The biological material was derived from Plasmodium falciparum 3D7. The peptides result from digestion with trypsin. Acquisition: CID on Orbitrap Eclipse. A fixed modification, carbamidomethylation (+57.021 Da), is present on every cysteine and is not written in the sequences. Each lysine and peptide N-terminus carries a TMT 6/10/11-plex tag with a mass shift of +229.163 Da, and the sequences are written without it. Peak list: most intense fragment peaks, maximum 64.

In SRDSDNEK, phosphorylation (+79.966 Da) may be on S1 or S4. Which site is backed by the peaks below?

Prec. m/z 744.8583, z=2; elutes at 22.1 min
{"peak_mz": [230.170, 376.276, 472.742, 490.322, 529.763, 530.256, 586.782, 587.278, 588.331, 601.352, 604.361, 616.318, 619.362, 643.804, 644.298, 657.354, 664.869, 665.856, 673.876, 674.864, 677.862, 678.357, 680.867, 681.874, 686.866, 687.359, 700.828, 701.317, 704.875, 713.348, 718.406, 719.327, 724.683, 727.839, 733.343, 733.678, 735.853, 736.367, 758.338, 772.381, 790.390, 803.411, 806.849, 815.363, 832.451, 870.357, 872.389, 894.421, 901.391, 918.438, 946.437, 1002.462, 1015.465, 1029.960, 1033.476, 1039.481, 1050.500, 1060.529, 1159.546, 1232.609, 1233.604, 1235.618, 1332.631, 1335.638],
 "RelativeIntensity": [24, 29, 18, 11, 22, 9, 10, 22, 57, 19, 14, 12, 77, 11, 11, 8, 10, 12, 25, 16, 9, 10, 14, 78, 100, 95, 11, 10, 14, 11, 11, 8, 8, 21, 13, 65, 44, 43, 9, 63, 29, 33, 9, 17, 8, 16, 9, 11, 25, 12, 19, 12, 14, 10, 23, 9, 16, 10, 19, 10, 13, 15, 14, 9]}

Agreement with b3 at 588.331 and y5 at 901.391 is found for S4 but not for S1. S4 is the site: SRDS[Phospho]DNEK.

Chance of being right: 0.98
Peak annotations: 376.276 y1, 619.362 y3, 901.391 y5, 588.331 b3, 870.357 b5, 601.352 y3-H2O, 803.411 y5-H3PO4, 918.438 y6-H3PO4, 657.354 b4-H3PO4, 772.381 b5-H3PO4, 1015.465 b7-H3PO4, 735.853 precursor-H2O++, 230.170 tag ion